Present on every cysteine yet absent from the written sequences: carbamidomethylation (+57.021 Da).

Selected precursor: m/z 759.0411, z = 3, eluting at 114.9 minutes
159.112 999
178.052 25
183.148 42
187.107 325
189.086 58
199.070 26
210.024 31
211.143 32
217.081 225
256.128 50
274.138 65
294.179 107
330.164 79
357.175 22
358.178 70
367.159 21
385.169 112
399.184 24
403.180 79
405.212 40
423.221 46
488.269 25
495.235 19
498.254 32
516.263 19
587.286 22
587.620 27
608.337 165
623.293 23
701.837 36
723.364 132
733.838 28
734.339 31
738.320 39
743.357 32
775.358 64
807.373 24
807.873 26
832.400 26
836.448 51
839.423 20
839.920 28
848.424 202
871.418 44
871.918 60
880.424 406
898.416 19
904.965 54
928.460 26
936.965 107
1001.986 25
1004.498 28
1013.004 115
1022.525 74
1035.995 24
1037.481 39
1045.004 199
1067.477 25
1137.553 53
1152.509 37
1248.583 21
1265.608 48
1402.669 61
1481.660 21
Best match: SVSELPIM(ox)HQDWLN(deam)GKEFK, probability 0.98
Monoisotopic mass: 2274.0991 Da
Ion assignments:
159.112 999 a2
178.052 25 ?
183.148 42 int. LP-CO
187.107 325 b2
189.086 58 int. SE-CO
199.070 26 int. SE-H2O
210.024 31 ?
211.143 32 int. LP
217.081 225 int. SE
256.128 50 b3-H2O
274.138 65 b3
294.179 107 y2
330.164 79 int. SEL
357.175 22 ?
358.178 70 int. PIM(ox)
367.159 21 ?
385.169 112 b4-H2O
399.184 24 ?
403.180 79 b4
405.212 40 y3-H2O
423.221 46 y3
488.269 25 a5
495.235 19 int. PIM(ox)H
498.254 32 b5-H2O
516.263 19 b5
587.286 22 ?
587.620 27 ?
608.337 165 y5
623.293 23 int. PIM(ox)HQ
701.837 36 y11²⁺
723.364 132 y6
733.838 28 ?
734.339 31 ?
738.320 39 int. PIM(ox)HQD
743.357 32 y12-CH4SO²⁺
775.358 64 y12²⁺
807.373 24 ?
807.873 26 ?
832.400 26 ?
836.448 51 y7
839.423 20 ?
839.920 28 ?
848.424 202 y14-CH4SO²⁺
871.418 44 y14-H2O²⁺
871.918 60 y14-NH3²⁺
880.424 406 y14²⁺
898.416 19 ?
904.965 54 y15-CH4SO²⁺
928.460 26 y15-NH3²⁺
936.965 107 y15²⁺
1001.986 25 ?
1004.498 28 ?
1013.004 115 y17-CH4SO²⁺
1022.525 74 y8
1035.995 24 y17-H2O²⁺
1037.481 39 ?
1045.004 199 y17²⁺
1067.477 25 ?
1137.553 53 y9
1152.509 37 ?
1248.583 21 y10-NH3
1265.608 48 y10
1402.669 61 y11
1481.660 21 ?

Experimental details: The study's record names Homo sapiens and Mus musculus. Protease for the digest: trypsin. Spectra from Q Exactive.